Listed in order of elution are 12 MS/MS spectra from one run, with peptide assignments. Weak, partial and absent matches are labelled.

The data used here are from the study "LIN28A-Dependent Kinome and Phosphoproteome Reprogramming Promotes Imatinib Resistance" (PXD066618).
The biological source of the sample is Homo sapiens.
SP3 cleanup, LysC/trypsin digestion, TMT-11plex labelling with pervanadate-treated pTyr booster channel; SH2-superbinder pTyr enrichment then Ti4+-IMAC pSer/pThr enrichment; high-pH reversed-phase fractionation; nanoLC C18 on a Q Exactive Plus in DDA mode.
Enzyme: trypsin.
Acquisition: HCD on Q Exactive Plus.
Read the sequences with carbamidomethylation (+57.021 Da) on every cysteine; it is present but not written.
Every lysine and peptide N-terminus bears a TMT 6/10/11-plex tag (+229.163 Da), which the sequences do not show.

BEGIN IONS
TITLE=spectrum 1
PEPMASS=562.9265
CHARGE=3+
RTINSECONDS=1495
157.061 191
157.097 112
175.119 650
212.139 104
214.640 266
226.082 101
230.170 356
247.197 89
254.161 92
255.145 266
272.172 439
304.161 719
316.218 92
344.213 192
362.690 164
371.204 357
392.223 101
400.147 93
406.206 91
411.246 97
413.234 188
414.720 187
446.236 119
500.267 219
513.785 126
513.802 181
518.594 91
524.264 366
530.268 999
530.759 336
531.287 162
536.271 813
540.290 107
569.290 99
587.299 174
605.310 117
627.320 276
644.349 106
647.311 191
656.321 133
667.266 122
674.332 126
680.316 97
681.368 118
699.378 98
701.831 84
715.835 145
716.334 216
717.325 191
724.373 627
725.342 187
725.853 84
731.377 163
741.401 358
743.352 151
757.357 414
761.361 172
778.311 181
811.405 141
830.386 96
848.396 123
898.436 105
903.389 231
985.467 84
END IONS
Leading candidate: NS[+79.9663]SSSSSPSERPR - 0.65; alternatively NSS[+79.9663]SSSSPSERPR - 0.15; alternatively NSSS[+79.9663]SSSPSERPR - 0.10; alternatively NSSSS[+79.9663]SSPSERPR - 0.05
Interpreted peaks for the first candidate: 530.27 is p-H3PO4^3+; 175.12 is y1; 724.37 is y6-NH3; 272.17 is y2; 741.40 is y6; 371.20 is y6^2+; 230.17 is whole tag; 627.32 is y5-NH3; 214.64 is y3^2+; 255.15 is y2-NH3; 500.27 is b3-H3PO4; 344.21 is b1; 413.23 is b2-H3PO4; 414.72 is y7^2+; 587.30 is b4-H3PO4; 761.36 is b6-H3PO4; 362.69 is y6-NH3^2+; 811.41 is y7-NH3; 674.33 is b5-H3PO4; 848.40 is b7-H3PO4; 667.27 is b4-H2O; 540.29 is y4-NH3; 644.35 is y5; 898.44 is y8-NH3; 411.25 is y3-NH3; 254.16 is y2-H2O; 316.22 is a1; 406.21 is y7-NH3^2+; 985.47 is y9-NH3

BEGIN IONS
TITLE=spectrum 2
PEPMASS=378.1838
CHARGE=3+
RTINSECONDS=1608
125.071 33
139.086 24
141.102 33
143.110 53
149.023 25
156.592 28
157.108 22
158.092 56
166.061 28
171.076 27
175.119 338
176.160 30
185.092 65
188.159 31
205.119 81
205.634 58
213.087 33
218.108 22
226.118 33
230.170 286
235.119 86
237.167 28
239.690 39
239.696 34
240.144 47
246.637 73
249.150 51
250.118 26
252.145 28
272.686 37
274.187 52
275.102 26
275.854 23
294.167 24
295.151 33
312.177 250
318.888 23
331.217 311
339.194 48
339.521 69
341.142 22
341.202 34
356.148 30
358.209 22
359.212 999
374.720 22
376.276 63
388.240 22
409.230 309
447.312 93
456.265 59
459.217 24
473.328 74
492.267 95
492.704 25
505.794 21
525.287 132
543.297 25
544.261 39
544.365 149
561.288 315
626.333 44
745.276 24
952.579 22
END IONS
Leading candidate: EPST[+79.9663]PHR - 0.98
Interpreted peaks: 359.21 is b1; 175.12 is y1; 331.22 is a1; 409.23 is y3; 230.17 is whole tag; 312.18 is y2; 525.29 is b3-H2O; 492.27 is y4-H3PO4; 235.12 is internal PH; 205.12 is y3^2+; 246.64 is y4-H3PO4^2+; 185.09 is internal PS; 456.27 is b2; 158.09 is y1-NH3; 626.33 is b4-H3PO4; 295.15 is y2-NH3; 156.59 is y2^2+; 543.30 is b3; 294.17 is y2-H2O; 157.11 is y1-H2O

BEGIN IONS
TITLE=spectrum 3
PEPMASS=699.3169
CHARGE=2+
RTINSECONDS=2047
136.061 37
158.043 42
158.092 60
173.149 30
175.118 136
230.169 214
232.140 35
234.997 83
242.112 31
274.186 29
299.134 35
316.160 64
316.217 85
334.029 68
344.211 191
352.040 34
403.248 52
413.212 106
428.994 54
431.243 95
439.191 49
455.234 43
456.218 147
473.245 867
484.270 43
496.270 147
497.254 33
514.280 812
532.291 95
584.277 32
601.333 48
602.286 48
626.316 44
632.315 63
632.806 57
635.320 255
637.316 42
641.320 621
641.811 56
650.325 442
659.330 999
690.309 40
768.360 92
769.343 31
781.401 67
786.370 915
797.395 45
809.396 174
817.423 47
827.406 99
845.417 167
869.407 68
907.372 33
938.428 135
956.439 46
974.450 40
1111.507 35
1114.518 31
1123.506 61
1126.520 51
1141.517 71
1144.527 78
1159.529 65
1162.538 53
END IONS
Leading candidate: NST[+79.9663]PSEPGSGR - 0.98
Interpreted peaks: 786.37 is y8; 473.25 is y5; 514.28 is b3-H3PO4; 650.33 is p-H3PO4^2+; 230.17 is whole tag; 344.21 is b1; 456.22 is y5-NH3; 175.12 is y1; 827.41 is b6-H3PO4; 431.24 is b2; 768.36 is y8-H2O; 316.22 is a1; 869.41 is y9-H3PO4; 158.09 is y1-NH3; 403.25 is a2; 602.29 is y6; 956.44 is y10-H3PO4; 455.23 is y5-H2O; 690.31 is p-H2O^2+; 232.14 is y2; 299.13 is internal PGSG; 907.37 is b6-H2O; 584.28 is y6-H2O; 242.11 is internal PGS; 769.34 is y8-NH3

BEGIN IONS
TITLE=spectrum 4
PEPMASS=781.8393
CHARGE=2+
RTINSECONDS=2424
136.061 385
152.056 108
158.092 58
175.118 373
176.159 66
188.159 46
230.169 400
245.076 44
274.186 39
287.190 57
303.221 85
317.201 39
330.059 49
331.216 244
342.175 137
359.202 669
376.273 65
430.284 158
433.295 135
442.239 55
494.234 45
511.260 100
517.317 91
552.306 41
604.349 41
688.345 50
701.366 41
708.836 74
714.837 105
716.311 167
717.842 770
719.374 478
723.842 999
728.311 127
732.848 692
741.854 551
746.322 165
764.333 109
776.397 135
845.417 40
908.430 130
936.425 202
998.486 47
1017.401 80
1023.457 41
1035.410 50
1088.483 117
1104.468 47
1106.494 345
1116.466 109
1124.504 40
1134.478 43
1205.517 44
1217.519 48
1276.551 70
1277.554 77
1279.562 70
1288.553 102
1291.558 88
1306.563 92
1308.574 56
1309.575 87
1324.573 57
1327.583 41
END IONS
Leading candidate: TVSSDGCST[+79.9663]PSR - 0.98
Interpreted peaks: 732.85 is p-H3PO4^2+; 359.20 is y3; 719.37 is b5; 230.17 is whole tag; 175.12 is y1; 1106.49 is b9-H3PO4; 331.22 is b1; 936.43 is b7; 746.32 is y7-H3PO4; 430.28 is b2; 342.18 is y3-NH3; 776.40 is b6; 908.43 is a7; 517.32 is b3; 303.22 is a1; 158.09 is y1-NH3; 442.24 is y4-H3PO4; 1035.41 is y10-H3PO4; 1134.48 is y11-H3PO4; 604.35 is b4; 701.37 is b5-H2O; 1023.46 is b8

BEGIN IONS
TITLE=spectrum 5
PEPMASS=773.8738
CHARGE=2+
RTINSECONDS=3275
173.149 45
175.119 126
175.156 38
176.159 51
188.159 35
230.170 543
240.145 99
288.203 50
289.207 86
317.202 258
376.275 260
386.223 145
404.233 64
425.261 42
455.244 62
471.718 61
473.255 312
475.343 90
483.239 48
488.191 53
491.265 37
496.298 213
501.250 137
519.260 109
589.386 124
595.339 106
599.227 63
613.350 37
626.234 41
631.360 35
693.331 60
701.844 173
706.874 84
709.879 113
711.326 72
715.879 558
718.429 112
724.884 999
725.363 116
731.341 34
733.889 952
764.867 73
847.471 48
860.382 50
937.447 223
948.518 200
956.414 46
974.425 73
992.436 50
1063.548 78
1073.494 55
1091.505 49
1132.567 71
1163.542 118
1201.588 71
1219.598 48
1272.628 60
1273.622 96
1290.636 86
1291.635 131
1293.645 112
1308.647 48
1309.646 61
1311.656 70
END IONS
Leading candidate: SS[+79.9663]DTEENVK - 0.95
Interpreted peaks: 724.88 is p-H3PO4^2+; 230.17 is whole tag; 376.28 is y1; 317.20 is b1; 948.52 is y6; 386.22 is b2-H3PO4; 501.25 is b3-H3PO4; 589.39 is y3; 718.43 is y4; 475.34 is y2; 289.21 is a1; 1063.55 is y7; 764.87 is p-H2O^2+; 974.43 is b7-H3PO4; 1132.57 is y8-H3PO4; 599.23 is b3; 1073.49 is b8-H3PO4; 860.38 is b6-H3PO4; 847.47 is y5; 731.34 is b5-H3PO4

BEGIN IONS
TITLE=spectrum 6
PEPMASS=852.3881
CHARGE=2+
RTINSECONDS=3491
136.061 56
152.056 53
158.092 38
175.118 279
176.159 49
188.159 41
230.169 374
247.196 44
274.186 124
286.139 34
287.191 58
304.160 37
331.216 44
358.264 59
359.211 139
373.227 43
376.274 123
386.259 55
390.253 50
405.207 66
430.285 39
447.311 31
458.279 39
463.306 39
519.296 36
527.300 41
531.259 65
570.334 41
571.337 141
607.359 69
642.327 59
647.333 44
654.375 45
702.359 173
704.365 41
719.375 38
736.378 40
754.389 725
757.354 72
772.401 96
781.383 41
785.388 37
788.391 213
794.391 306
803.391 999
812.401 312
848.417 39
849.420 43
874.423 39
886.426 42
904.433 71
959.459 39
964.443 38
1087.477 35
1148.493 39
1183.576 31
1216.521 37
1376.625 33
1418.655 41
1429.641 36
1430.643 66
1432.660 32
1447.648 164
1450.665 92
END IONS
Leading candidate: GVSNDTSS[+79.9663]LETER - 0.60; alternatively GVSNDTS[+79.9663]SLETER - 0.25; alternatively GVSNDT[+79.9663]SSLETER - 0.15
Interpreted peaks for the first candidate: 803.39 is p-H3PO4^2+; 230.17 is whole tag; 175.12 is y1; 702.36 is b5; 904.43 is y8-H3PO4; 405.21 is y3; 358.26 is a2; 287.19 is b1; 386.26 is b2; 647.33 is y5; 959.46 is b8-H3PO4; 158.09 is y1-NH3; 785.39 is b6-H2O; 304.16 is y2

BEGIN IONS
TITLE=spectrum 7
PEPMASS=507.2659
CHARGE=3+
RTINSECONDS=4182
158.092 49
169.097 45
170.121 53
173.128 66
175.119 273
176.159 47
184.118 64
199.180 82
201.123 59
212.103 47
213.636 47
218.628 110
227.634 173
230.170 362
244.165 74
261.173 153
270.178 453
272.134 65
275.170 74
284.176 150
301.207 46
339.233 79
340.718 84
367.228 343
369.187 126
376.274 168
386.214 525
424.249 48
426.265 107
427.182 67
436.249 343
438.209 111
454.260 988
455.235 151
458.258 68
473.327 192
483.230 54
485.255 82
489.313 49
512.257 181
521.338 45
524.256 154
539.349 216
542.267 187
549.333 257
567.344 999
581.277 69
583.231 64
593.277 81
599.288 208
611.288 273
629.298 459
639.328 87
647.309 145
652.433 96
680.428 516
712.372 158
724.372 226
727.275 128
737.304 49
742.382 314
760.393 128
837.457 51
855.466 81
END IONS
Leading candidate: HSLLLSSS[+79.9663]PNR - 0.95
Interpreted peaks: 567.34 is b3; 454.26 is b2; 386.21 is y3; 680.43 is b4; 629.30 is y6-H3PO4; 230.17 is whole tag; 367.23 is b1; 436.25 is b2-H2O; 742.38 is y7-H3PO4; 175.12 is y1; 549.33 is b3-H2O; 539.35 is a3; 542.27 is y5-H3PO4; 227.63 is b2^2+; 455.24 is y4-H3PO4; 284.18 is b3^2+; 760.39 is p^2+; 727.28 is y6; 369.19 is y3-NH3; 218.63 is b2-H2O^2+; 426.27 is a2; 652.43 is a4; 340.72 is b4^2+; 855.47 is y8-H3PO4; 339.23 is a1; 275.17 is b3-H2O^2+; 173.13 is internal SL-CO; 272.13 is y2-NH3; 184.12 is b1^2+; 201.12 is internal SL; 158.09 is y1-NH3; 212.10 is internal PN

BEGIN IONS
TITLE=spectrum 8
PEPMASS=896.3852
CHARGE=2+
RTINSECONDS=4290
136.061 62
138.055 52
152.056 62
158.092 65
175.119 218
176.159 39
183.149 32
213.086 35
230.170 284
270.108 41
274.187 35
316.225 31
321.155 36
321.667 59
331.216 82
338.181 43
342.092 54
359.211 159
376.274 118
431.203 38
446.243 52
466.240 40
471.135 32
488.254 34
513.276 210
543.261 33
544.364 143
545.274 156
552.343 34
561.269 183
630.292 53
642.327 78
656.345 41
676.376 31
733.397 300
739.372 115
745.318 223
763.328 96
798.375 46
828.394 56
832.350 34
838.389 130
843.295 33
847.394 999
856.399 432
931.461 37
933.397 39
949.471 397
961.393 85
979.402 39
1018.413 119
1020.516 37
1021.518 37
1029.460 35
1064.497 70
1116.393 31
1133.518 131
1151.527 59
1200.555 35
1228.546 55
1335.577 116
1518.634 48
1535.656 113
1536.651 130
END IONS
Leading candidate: ESDS[+79.9663]DSEGPIQYR - 0.99
Interpreted peaks: 847.39 is p-H3PO4^2+; 949.47 is y8; 733.40 is y6; 230.17 is whole tag; 745.32 is b5-H3PO4; 175.12 is y1; 561.27 is b3; 359.21 is b1; 1133.52 is y10-H3PO4; 1018.41 is b8-H3PO4; 1335.58 is y12-H3PO4; 961.39 is b7-H3PO4; 331.22 is a1; 1064.50 is y9; 158.09 is y1-NH3; 1228.55 is b10-H3PO4; 630.29 is b4-H3PO4; 446.24 is b2; 338.18 is y2; 466.24 is y3; 931.46 is y8-H2O; 321.16 is y2-NH3; 832.35 is b6-H3PO4; 543.26 is b3-H2O; 843.30 is b5; 1116.39 is b8; 676.38 is y5

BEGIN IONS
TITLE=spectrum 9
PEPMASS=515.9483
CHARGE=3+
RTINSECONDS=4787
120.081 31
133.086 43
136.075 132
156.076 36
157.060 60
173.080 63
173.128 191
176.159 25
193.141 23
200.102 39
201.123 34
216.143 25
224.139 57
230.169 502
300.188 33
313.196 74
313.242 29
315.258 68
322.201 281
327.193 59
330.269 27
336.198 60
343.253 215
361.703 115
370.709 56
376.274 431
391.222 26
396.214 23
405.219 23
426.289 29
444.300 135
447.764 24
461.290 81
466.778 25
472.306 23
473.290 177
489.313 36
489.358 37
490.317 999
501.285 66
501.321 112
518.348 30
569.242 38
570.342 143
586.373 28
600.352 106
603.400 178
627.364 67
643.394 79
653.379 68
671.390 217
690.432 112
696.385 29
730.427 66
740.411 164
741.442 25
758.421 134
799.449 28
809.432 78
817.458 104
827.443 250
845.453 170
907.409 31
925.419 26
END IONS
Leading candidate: LTGS[+79.9663]TSSLNK - 0.90; alternatively LTGST[+79.9663]SSLNK - 0.10
Interpreted peaks for the first candidate: 490.32 is y2; 230.17 is whole tag; 376.27 is y1; 671.39 is b5-H3PO4; 343.25 is b1; 173.13 is internal SL-CO; 603.40 is y3; 473.29 is y2-NH3; 845.45 is b7-H3PO4; 570.34 is b4-H3PO4; 444.30 is b2; 758.42 is b6-H3PO4; 501.32 is b3; 690.43 is y4; 315.26 is a1; 201.12 is internal SL; 426.29 is b2-H2O; 586.37 is y3-NH3; 925.42 is b7-H2O; 472.31 is y2-H2O

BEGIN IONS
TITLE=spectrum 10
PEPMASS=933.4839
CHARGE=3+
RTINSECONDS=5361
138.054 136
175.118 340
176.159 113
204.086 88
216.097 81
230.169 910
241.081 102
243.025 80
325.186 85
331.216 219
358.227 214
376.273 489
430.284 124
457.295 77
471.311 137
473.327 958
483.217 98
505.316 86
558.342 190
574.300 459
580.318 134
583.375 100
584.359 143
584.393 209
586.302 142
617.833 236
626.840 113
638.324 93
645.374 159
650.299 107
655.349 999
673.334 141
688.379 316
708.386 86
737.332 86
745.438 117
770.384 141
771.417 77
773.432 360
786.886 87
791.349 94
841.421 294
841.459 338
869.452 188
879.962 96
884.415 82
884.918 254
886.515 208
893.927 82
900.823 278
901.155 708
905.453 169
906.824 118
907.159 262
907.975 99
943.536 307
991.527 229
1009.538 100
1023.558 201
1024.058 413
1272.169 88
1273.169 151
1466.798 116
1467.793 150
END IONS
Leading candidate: TVQSQIGPPLTDSRPLGS[+79.9663]PPNATR - 0.75; alternatively TVQSQIGPPLTDS[+79.9663]RPLGSPPNATR - 0.15
Interpreted peaks for the first candidate: 655.35 is y6; 230.17 is whole tag; 901.16 is p-H3PO4^3+ iso1; 773.43 is b5; 175.12 is y1; 943.54 is b7; 900.82 is p-H3PO4^3+; 617.83 is y12-H3PO4^2+; 991.53 is y10-H3PO4; 331.22 is b1; 886.52 is b6; 1023.56 is b8-NH3; 558.34 is b3; 645.37 is b4; 1467.79 is b12 iso1; 430.28 is b2; 745.44 is a5; 1466.80 is b12; 907.98 is y18-H3PO4^2+; 638.32 is y6-NH3

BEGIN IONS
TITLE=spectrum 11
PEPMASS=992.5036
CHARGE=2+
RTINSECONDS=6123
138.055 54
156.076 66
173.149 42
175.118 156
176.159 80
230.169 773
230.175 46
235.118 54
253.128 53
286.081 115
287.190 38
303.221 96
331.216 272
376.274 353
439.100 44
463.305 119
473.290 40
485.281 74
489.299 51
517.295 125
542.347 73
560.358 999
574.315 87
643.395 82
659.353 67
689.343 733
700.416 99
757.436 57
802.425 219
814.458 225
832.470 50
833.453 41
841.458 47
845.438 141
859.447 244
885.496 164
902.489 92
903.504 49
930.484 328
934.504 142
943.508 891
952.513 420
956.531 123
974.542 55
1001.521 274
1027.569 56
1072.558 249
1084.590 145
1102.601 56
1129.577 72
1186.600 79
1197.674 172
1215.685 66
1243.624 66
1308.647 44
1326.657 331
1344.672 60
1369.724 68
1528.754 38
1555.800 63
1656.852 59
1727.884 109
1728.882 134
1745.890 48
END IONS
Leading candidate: TWGDLGAAAGGGT[+79.9663]PSK - 0.99
Interpreted peaks: 560.36 is y3; 943.51 is p-H3PO4^2+; 230.17 is whole tag; 689.34 is b4; 376.27 is y1; 1326.66 is b13-H3PO4; 930.48 is b7; 1001.52 is b8; 331.22 is b1; 1072.56 is b9; 859.45 is b6; 814.46 is y7-H3PO4; 802.43 is b5; 1197.67 is y12-H3PO4; 885.50 is y8-H3PO4; 1084.59 is y11-H3PO4; 517.30 is b2; 956.53 is y9-H3PO4; 463.31 is y2; 700.42 is y5-H3PO4; 303.22 is a1; 902.49 is a7; 574.32 is b3; 643.40 is y4-H3PO4; 1186.60 is b11; 542.35 is y3-H2O; 1129.58 is b10; 1369.72 is y14-H3PO4; 1243.62 is b12; 1555.80 is y15-H3PO4; 757.44 is y6-H3PO4; 1027.57 is y10-H3PO4; 489.30 is a2

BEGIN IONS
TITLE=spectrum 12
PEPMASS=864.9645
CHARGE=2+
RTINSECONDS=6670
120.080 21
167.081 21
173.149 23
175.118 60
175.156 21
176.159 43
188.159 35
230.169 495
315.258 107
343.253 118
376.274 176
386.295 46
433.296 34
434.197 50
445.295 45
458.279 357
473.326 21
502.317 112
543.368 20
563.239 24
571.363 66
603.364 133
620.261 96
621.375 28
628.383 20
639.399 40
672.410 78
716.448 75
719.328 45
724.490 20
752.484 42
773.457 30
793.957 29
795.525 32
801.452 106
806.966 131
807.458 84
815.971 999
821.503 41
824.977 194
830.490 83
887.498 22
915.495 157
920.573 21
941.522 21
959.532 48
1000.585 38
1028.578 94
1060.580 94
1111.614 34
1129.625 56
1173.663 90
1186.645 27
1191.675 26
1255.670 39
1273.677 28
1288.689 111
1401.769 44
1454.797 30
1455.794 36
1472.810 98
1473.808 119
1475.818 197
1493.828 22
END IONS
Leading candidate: LDLTENLTGS[+79.9663]K - 0.99
Interpreted peaks: 815.97 is p-H3PO4^2+; 230.17 is whole tag; 458.28 is b2; 376.27 is y1; 915.50 is b6; 603.36 is y4-H3PO4; 343.25 is b1; 502.32 is y3-H3PO4; 1288.69 is y10-H3PO4; 315.26 is a1; 801.45 is b5; 1060.58 is y8-H3PO4; 1028.58 is b7; 1173.66 is y9-H3PO4; 830.49 is y6-H3PO4; 672.41 is b4; 716.45 is y5-H3PO4; 571.36 is b3; 1129.63 is b8; 959.53 is y7-H3PO4; 445.30 is y2-H3PO4; 1255.67 is b10-H3PO4; 1000.59 is a7; 1111.61 is b8-H2O; 773.46 is a5; 1186.65 is b9; 887.50 is a6; 543.37 is a3